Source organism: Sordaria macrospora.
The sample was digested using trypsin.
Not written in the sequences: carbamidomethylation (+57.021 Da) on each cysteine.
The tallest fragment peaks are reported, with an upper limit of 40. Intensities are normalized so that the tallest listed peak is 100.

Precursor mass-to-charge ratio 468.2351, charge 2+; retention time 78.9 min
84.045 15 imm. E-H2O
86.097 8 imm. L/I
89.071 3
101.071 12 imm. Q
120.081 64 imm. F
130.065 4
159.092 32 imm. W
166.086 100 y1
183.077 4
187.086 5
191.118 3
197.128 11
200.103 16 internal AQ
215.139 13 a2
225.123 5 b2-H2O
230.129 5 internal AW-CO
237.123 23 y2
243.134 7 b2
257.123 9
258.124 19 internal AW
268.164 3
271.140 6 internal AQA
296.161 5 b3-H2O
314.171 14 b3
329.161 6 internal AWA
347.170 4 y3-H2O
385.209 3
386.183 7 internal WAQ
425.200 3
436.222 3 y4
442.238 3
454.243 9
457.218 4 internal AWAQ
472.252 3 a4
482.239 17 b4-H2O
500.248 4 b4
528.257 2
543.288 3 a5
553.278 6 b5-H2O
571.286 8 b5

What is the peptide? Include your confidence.
ELAWAQAF (very high, 99%)

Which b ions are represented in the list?
b2, b3, b4 and b5.

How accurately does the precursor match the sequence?
The deviation from the calculated m/z of 468.2347 is +0.8 ppm.

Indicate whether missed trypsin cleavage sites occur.
No site was missed.

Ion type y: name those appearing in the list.
y1, y2 and y4.